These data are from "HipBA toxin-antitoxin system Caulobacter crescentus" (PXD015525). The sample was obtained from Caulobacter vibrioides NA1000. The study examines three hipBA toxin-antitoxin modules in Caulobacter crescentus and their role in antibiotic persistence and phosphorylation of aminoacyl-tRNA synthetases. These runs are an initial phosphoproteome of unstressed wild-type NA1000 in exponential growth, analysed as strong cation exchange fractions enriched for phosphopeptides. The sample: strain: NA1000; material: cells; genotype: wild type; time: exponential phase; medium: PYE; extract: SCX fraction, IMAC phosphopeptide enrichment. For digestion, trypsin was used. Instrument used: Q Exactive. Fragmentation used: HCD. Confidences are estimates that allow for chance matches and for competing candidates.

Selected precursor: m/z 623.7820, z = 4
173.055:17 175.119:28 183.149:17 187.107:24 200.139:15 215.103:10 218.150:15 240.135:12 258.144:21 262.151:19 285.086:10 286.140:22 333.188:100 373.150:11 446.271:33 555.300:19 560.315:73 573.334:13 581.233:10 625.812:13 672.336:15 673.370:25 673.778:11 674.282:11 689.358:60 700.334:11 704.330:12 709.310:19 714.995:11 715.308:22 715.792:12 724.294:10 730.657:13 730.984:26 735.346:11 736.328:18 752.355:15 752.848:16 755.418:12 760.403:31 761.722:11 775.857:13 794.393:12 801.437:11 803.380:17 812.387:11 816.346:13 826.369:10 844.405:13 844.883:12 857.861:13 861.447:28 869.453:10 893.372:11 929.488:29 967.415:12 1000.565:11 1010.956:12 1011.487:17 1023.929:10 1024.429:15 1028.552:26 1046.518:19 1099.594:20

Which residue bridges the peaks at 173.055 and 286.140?
The gap equals 113.085 and corresponds to leucine or isoleucine (L/I), which has a residue mass of 113.084.

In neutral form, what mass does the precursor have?
Result 2491.099 Da; calc: (m/z − 1.00728) × 4.

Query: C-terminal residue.
R, arginine.

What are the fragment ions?
175.119 = y1; 262.151 = y2; 333.188 = y3; 446.271 = y4; 560.315 = y5; 689.358 = y6; 760.403 = y7; 861.447 = y8; 1046.518 = y10; 775.857 = y14^2; 1010.956 = y18^2; 736.328 = y19^3; 173.055 = b2; 286.140 = b3; 816.346 = b14^2; 1023.929 = b18^2; 672.336 = y6-NH3; 844.405 = y8-NH3; 857.861 = b15-H2O^2; 893.372 = b16-H2O^2; 258.144 = a3; 373.150 = int(WDA); 1024.429 = b18^2+i

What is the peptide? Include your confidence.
{"DGLWDAFHGYHM(ox)GQTAENIASR": "99%"}

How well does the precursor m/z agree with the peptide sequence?
The calculated m/z comes out at 623.7817, for an error of +0.6 ppm.